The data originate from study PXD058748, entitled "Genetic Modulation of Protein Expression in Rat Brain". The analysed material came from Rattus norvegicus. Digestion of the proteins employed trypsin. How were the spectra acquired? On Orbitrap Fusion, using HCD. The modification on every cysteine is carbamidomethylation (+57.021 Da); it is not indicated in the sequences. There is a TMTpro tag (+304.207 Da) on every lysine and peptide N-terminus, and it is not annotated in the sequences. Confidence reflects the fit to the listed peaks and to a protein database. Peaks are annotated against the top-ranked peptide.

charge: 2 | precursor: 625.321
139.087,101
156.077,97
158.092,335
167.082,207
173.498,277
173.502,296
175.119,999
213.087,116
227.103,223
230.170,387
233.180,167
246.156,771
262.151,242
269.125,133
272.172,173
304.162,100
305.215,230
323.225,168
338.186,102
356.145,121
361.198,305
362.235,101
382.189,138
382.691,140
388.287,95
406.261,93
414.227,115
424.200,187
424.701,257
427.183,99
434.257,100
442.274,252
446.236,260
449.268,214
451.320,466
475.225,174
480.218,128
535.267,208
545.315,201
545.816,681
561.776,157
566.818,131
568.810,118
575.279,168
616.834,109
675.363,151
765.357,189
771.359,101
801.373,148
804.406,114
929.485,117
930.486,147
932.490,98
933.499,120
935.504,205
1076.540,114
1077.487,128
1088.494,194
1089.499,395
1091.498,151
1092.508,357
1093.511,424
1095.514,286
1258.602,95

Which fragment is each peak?
- 158.09: y1-NH3
- 175.12: y1
- 246.16: y2
- 305.22: cleaved tag
- 356.15: internal PEE
- 362.24: b1
- 427.18: internal PEEA
- 446.24: y4
- 449.27: b2
- 575.28: y5
- 675.36: b4
- 801.37: y7
- 804.41: b5

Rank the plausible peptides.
{"GSPEEAEAR": 0.99}

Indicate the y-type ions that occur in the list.
y1, y2, y4, y5 and y7.

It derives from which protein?
Carnosine synthase 1 (Carns1, A0ABK0L9C0), residues 53 to 61; it is shared, with other genes numbering 1.

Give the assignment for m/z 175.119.
Identity of m/z 175.119: y1 - the last residue (R), charge 1+.

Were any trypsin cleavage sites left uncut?
Missed sites: 0.